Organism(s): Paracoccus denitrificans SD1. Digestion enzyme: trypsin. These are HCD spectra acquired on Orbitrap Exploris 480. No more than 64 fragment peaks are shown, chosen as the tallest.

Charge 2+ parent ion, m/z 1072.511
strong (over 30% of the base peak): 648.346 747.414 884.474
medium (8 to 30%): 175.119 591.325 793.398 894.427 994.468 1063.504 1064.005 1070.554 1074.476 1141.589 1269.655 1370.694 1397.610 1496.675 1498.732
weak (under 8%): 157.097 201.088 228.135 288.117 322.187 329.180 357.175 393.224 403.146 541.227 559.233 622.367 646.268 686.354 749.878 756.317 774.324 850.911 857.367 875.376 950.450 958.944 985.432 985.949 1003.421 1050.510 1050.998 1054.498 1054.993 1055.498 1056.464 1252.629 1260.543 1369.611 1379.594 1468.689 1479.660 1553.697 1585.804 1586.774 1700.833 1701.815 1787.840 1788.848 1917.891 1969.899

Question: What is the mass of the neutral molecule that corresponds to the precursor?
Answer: Mass (neutral) 2143.007 Da, computed as (m/z − 1.00728) × 2.

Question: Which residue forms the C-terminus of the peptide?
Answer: The residue is arginine (R).

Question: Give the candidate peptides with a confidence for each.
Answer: GVAESDSQTQAWHVGPTAFR
Assignment confidence: 0.99

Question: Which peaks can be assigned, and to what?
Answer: 157.097 [b2], 175.119 [y1], 201.088 [internal-AE], 228.135 [b3], 288.117 [internal-AES], 322.187 [y2], 329.180 [a4], 357.175 [b4], 393.224 [y3], 403.146 [internal-AESD], 541.227 [b6-H2O], 559.233 [b6], 591.325 [y5], 646.268 [b7], 648.346 [y6], 747.414 [y7], 749.878 [y13²⁺], 756.317 [b8-H2O], 774.324 [b8], 793.398 [y14²⁺], 850.911 [y15²⁺], 857.367 [b9-H2O], 875.376 [b9], 884.474 [y8], 894.427 [y16²⁺], 958.944 [y17²⁺], 985.432 [b10-H2O], 985.949 [y18-NH3²⁺], 994.468 [y18²⁺], 1003.421 [b10], 1056.464 [b11-H2O], 1063.504 [p-H2O²⁺], 1064.005 [p-NH3²⁺], 1070.554 [y9], 1074.476 [b11], 1141.589 [y10], 1252.629 [y11-NH3], 1260.543 [b12], 1269.655 [y11], 1369.611 [a13], 1370.694 [y12], 1379.594 [b13-H2O], 1397.610 [b13], 1468.689 [a14], 1479.660 [b14-NH3], 1496.675 [b14], 1553.697 [b15], 1585.804 [y14], 1700.833 [y15], 1787.840 [y16], 1788.848 [y16 M+1], 1969.899 [b19]

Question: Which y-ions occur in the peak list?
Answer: y1, y2, y3, y5, y6, y7, y8, y9, y10, y11, y12, y13, y14, y15, y16, y17 and y18.

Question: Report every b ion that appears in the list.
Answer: b2, b3, b4, b6, b7, b8, b9, b10, b11, b12, b13, b14, b15 and b19.